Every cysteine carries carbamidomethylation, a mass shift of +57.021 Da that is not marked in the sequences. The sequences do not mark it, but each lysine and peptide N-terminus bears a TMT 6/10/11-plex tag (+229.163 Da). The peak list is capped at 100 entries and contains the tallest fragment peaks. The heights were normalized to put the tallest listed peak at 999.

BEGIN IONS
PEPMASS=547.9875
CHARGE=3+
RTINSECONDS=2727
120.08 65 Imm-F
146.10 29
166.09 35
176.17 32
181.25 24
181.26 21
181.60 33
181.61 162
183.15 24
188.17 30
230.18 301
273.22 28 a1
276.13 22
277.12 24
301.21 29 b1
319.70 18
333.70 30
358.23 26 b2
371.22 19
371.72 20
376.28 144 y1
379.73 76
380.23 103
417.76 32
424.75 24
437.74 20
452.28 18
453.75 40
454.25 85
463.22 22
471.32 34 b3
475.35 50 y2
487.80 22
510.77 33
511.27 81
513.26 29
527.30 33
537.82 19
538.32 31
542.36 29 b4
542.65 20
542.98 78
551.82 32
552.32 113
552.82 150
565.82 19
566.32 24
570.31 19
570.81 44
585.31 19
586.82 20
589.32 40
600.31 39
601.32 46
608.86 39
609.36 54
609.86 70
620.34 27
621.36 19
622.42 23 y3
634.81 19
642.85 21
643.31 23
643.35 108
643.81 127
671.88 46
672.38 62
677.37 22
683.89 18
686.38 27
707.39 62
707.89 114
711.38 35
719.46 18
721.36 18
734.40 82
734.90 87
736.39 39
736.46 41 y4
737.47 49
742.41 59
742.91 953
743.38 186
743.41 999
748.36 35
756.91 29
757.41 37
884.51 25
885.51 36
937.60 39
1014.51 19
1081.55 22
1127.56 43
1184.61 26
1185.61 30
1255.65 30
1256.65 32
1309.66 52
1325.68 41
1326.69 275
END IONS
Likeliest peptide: AGIALNDNFVK, carrying a sodium ion in place of a proton (+21.982 Da) at an undetermined site (confidence 40%); another sequence or form (confidence 60%)
Measured neutral mass: 1640.941 Da

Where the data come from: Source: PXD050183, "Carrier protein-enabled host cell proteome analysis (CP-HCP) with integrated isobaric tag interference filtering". The specimen is from Escherichia coli. Sample details: strain: DH5-alpha; material: cell lysate digest; medium: LB broth. The peptides come from proteins digested with trypsin. MS2 spectra: HCD, acquired on Orbitrap Fusion.